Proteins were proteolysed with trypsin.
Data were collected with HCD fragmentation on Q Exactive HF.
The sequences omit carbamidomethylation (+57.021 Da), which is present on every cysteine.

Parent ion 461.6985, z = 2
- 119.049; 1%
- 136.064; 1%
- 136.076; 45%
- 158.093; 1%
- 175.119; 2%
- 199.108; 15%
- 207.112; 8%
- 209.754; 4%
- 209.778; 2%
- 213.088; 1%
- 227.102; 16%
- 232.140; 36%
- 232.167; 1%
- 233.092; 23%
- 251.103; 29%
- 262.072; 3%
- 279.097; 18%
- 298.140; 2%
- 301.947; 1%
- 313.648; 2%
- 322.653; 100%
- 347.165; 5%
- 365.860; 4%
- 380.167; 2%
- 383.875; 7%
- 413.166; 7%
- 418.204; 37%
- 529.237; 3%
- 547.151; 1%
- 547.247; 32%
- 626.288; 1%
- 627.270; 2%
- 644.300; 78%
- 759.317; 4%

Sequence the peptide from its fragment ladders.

The precursor at m/z 461.6985 with charge 2+ has a neutral mass of 921.382 Da.

y series | from C-terminus | start H2O + H+ (19.018):
y1 175.119: +156.101 = R
y2 232.140: +57.021 = G
y3 347.165: +115.025 = D
y4 418.204: +71.039 = A
y5 547.247: +129.043 = E
y6 644.300: +97.053 = P
Delta (MH+ - last y): 278.09 = a gap consistent with D + Y, or F + M, or M + M(+15.99)

Result: <gap 278.09>PEADGR, incomplete where a mass is shown.

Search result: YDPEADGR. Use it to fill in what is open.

278.09 = YD (calculated 278.090)
The peptide's calculated mass is 921.383 Da.

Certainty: firm, 99%
Ions assigned: {"175.119": "y1", "232.140": "y2", "347.165": "y3", "418.204": "y4", "547.247": "y5", "644.300": "y6", "322.653": "y6 2+", "380.167": "y7 2+", "279.097": "b2", "158.093": "y1-NH3", "529.237": "y5-H2O", "626.288": "y6-H2O", "627.270": "y6-NH3", "313.648": "y6-H2O 2+", "251.103": "a2", "199.108": "int(PE-CO)", "213.088": "int(DP)", "227.102": "int(PE)", "298.140": "int(PEA)", "413.166": "int(DPEA)", "136.076": "imm. Y"}